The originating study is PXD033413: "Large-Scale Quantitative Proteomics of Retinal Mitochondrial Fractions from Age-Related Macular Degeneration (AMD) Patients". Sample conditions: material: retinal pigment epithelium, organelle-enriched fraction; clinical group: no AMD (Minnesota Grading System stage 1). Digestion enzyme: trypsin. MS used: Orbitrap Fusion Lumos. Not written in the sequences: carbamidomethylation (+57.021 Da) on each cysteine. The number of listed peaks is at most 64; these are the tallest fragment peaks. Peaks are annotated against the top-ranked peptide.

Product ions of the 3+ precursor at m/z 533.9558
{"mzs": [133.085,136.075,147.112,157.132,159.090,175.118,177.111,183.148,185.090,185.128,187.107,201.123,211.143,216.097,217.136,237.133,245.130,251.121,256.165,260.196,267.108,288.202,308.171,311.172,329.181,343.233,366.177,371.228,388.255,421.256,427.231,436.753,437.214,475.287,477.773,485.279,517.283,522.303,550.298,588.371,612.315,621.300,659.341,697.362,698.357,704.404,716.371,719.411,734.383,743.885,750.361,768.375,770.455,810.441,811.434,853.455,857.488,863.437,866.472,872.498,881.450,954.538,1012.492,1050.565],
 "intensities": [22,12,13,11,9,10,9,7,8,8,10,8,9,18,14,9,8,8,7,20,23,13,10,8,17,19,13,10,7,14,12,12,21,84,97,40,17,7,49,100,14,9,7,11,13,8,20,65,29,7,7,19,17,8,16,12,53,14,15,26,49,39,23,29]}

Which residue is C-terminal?
Lysine, symbol K.

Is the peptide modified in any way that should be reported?
No.

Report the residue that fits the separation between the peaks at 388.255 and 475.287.
Observed 87.032, residue mass 87.032, matched to serine (S).

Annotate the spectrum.
y1 (147.112); a2 (157.132); int. PS (185.090); b2 (185.128); int. IS (201.123); int. SQ (216.097); int. MI-CO (217.136); int. VH (237.133); int. MI (245.130); y2 (260.196); int. HE (267.108); int. AVH (308.171); int. ISQ-H2O (311.172); int. ISQ (329.181); int. VHE (366.177); y3-NH3 (371.228); y3 (388.255); b4 (421.256); int. AVHE (437.214); y4 (475.287); a5 (522.303); b5 (550.298); y5 (588.371); b7-H2O (716.371); y6 (719.411); b7 (734.383); y13²⁺ (743.885); a8 (853.455); b8-H2O (863.437); y7 (866.472); b8 (881.450); b9 (1012.492); y9 (1050.565)

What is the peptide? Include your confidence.
IAVHEPSFMISQLK (confidence 99%)
Apparently also in the isolation window: IPSWQIPVK, charge 2, m/z 534.31; its peaks: b2 (211.143); y3 (343.233); b5 (612.315); y6 (770.455); y7 (857.488); y8 (954.538)